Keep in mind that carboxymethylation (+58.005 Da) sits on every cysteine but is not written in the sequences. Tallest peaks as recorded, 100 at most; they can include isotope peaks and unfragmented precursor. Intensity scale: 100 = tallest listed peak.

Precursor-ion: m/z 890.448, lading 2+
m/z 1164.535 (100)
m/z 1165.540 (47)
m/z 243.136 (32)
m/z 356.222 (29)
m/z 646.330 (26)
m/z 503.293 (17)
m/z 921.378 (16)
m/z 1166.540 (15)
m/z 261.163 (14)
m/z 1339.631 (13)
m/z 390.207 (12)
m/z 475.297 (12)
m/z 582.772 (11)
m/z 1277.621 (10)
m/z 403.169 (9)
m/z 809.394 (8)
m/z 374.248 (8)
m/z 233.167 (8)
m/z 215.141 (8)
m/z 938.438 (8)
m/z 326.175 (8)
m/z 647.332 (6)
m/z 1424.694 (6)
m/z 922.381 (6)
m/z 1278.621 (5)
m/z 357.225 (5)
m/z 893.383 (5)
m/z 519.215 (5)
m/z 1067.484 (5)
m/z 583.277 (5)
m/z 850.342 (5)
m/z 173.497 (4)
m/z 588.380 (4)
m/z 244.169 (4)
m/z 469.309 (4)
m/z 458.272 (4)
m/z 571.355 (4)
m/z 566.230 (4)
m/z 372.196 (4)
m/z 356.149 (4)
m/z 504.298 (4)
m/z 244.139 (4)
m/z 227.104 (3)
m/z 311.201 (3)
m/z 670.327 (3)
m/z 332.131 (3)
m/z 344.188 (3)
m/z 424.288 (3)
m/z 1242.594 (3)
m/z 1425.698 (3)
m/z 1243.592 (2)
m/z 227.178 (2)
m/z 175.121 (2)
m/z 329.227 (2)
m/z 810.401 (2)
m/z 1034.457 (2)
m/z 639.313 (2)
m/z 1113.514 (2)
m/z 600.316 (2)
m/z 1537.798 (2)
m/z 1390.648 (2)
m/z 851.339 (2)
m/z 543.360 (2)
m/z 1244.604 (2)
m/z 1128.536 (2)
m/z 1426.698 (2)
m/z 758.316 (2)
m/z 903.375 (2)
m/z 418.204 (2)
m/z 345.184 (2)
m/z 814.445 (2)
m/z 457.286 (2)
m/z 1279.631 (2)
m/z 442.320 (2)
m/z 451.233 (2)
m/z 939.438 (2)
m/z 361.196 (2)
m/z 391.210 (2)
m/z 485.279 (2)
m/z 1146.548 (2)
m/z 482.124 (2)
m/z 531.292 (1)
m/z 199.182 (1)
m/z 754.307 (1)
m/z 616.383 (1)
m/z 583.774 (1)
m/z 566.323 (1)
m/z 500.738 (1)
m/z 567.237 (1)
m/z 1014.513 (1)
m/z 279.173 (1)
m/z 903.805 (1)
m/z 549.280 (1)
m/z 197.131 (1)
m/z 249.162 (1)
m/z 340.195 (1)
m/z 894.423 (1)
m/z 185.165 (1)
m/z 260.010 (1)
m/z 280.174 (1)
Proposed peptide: LELFLPEEYPM(diox)AAPK - 0.85
Mods: dioxidation on M11 | Formula: C83H126N16O25S | Monoisotopic mass: 1778.8801 Da | Cleavages seen: 10 of 14 | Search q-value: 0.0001 | Measured neutral mass: 1778.881 Da
Matched peaks: y2 244.169, y5 549.280, y6 646.330, y7 809.394, y8 938.438, y9 1067.484, y10 1164.535, y10^2+ 582.772, y11 1277.621, y11^2+ 639.313, y12 1424.694, b2 243.136, b3 356.222, b4 503.293, b5 616.383, b4-H2O 485.279, a2 215.141, a4 475.297, a5 588.380, int(PE) 227.104, int(LF-CO) 233.167, int(LF) 261.163, int(PM(diox)A) 332.131, int(PEE) 356.149, int(ELF-H2O) 372.196, int(LFL) 374.248, int(ELF) 390.207, int(PM(diox)AA) 403.169, int(PEEY) 519.215, b2 13C 244.139, b3 13C 357.225, int(ELF) 13C 391.210, b4 13C 504.298, y10^2+ 13C 583.277, y10^2+ 13C2 583.774, y6 13C 647.332, y7 13C 810.401, y8 13C 939.438, y10 13C 1165.540, y10 13C2 1166.540, y11 13C 1278.621, y11 13C2 1279.631, y12 13C 1425.698, y12 13C2 1426.698

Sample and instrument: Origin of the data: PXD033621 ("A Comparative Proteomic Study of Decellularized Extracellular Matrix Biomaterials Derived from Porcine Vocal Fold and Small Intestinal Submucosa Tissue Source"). Species: Sus scrofa. Sample conditions: material: small intestinal submucosa; treatment: decellularized (commercial). The enzyme used for digestion was trypsin. The instrument used was Orbitrap Fusion.